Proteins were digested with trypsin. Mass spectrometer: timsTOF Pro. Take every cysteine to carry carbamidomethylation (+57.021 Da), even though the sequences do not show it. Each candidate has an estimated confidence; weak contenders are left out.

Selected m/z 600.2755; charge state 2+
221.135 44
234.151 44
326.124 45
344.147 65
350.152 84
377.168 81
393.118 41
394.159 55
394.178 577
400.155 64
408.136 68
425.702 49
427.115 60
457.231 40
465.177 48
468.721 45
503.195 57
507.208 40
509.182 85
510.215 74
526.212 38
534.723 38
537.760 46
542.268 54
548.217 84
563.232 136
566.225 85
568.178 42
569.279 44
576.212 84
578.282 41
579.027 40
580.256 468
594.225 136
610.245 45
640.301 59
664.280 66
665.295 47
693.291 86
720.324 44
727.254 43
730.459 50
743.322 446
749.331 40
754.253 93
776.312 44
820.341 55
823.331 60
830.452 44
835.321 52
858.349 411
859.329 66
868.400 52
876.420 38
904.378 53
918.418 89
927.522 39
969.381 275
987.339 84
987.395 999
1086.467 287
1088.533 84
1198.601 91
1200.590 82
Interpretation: LVEDYWCSK
Assignment confidence: almost certain
Chemical formula: C54H78N12O17S; Calculated mass: 1198.5329 Da; Cleavages seen: 6 of 8; Taxon: Plasmodium berghei; Observed mass: 1198.536 Da; Residues whose order the peaks leave open: C7-K9
Ion assignments:
221.135 44 unknown
234.151 44 unknown
326.124 45 unknown
344.147 65 int VED
350.152 84 int YW
377.168 81 unknown
393.118 41 unknown
394.159 55 unknown
394.178 577 y3
400.155 64 unknown
408.136 68 unknown
425.702 49 unknown
427.115 60 unknown
457.231 40 b4
465.177 48 int DYW
468.721 45 unknown
503.195 57 unknown
507.208 40 int VEDY
509.182 85 unknown
510.215 74 unknown
526.212 38 unknown
534.723 38 unknown
537.760 46 unknown
542.268 54 unknown
548.217 84 unknown
563.232 136 y4-NH3
566.225 85 unknown
568.178 42 unknown
569.279 44 unknown
576.212 84 unknown
578.282 41 unknown
579.027 40 unknown
580.256 468 y4
594.225 136 int EDYW
610.245 45 unknown
640.301 59 unknown
664.280 66 unknown
665.295 47 unknown
693.291 86 unknown
720.324 44 unknown
727.254 43 unknown
730.459 50 unknown
743.322 446 y5
749.331 40 unknown
754.253 93 unknown
776.312 44 unknown
820.341 55 unknown
823.331 60 unknown
830.452 44 unknown
835.321 52 unknown
858.349 411 y6
859.329 66 unknown
868.400 52 unknown
876.420 38 unknown
904.378 53 unknown
918.418 89 unknown
927.522 39 unknown
969.381 275 y7-H2O
987.339 84 unknown
987.395 999 y7
1086.467 287 y8
1088.533 84 unknown
1198.601 91 unknown
1200.590 82 unknown